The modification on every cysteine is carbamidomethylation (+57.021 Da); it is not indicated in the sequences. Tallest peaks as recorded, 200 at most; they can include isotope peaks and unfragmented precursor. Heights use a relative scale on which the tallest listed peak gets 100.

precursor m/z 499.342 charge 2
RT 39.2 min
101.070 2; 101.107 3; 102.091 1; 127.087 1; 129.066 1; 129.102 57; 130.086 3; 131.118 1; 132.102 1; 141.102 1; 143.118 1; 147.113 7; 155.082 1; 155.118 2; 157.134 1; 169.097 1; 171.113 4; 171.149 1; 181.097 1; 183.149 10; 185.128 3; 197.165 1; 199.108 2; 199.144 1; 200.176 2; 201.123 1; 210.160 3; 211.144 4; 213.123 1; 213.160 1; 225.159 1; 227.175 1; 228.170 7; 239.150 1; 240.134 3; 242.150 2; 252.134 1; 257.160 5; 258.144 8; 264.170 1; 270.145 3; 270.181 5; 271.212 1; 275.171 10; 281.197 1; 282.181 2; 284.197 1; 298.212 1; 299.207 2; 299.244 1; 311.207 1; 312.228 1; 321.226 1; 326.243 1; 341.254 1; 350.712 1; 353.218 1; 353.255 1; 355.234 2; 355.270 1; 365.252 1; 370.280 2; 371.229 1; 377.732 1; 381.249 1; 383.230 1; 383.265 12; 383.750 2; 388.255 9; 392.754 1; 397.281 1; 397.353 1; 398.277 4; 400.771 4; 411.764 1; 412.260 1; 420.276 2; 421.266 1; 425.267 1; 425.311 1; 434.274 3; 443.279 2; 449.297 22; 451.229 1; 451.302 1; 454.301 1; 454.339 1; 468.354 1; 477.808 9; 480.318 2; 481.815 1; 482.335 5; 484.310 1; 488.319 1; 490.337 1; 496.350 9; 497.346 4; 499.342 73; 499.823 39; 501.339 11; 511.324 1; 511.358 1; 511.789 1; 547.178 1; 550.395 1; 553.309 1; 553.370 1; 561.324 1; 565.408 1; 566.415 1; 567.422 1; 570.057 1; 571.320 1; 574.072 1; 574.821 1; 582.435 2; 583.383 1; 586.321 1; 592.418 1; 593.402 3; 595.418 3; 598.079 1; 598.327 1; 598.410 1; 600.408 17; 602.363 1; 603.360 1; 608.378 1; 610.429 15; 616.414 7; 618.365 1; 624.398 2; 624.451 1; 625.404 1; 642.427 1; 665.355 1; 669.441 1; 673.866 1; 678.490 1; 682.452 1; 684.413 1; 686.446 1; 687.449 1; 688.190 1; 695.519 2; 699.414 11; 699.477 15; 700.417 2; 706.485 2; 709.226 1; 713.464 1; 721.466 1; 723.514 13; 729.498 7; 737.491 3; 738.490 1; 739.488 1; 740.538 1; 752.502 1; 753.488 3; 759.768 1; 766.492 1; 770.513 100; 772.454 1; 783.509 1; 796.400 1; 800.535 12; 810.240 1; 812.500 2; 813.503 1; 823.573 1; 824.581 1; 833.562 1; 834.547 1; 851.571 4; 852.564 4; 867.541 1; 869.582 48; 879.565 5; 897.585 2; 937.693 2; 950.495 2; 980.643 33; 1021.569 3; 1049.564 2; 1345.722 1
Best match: KVAVVLIQK, probability 99%
Modifications: none
Molecular formula: C47H88N12O11
Theoretical neutral mass: 996.6696 Da
Cleavages seen: 8 of 8
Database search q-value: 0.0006
Peak identities: 101.07: Imm-Q, 101.11: a1, 129.10: y1-H2O, 130.09: y1-NH3, 143.12: VA-CO internal, 147.11: y1, 171.11: VA internal, 171.15: VV-CO internal, 199.14: VV internal, 200.18: a2, 210.16: b2-H2O, 211.14: b2-NH3, 213.16: VL internal, 227.18: LI internal, 228.17: b2, 242.15: IQ internal, 257.16: y2-H2O, 258.14: y2-NH3, 270.18: VAV internal, 271.21: a3, 275.17: y2, 281.20: b3-H2O, 282.18: b3-NH3, 299.21: b3, 312.23: VVL internal, 326.24: VLI internal, 353.26: b7-H2O(2+), 355.23: LIQ internal, 370.28: a4, 371.23: y3-NH3, 381.25: b4-NH3, 383.27: AVVL internal, 388.26: y3, 398.28: b4, 425.31: VVLI internal, 454.30: VLIQ internal, 480.32: b5-NH3, 484.31: y4-NH3, 490.34: p-H2O(2+), 497.35: b5, 499.34: p(2+), 501.34: y4, 582.44: a6, 583.38: y5-NH3, 592.42: b6-H2O, 593.40: b6-NH3, 600.41: y5, 610.43: b6, 682.45: y6-NH3, 695.52: a7, 699.48: y6, 706.49: b7-NH3, 723.51: b7, 753.49: y7-NH3, 770.51: y7, 823.57: a8, 824.58: a8 M+1, 833.56: b8-H2O, 834.55: b8-NH3, 851.57: b8, 869.58: y8
Apparently also in the isolation window: TPAIKRSIL (2+), giving 132.10: y1, 199.11: b2, 270.15: b3, 383.23: b4, 488.32: y4, 511.32: b5, 616.41: y5, 729.50: y6, 800.54: y7, 867.54: b8, 897.59: y8

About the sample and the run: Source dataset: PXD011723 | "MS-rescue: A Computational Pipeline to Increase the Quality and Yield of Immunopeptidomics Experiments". Source organism: Homo sapiens. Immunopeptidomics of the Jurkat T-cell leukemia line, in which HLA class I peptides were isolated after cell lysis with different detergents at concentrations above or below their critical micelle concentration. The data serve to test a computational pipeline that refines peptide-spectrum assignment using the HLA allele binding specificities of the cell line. Which protease was used? None; the peptides were measured undigested. Instrument = Orbitrap Fusion Lumos.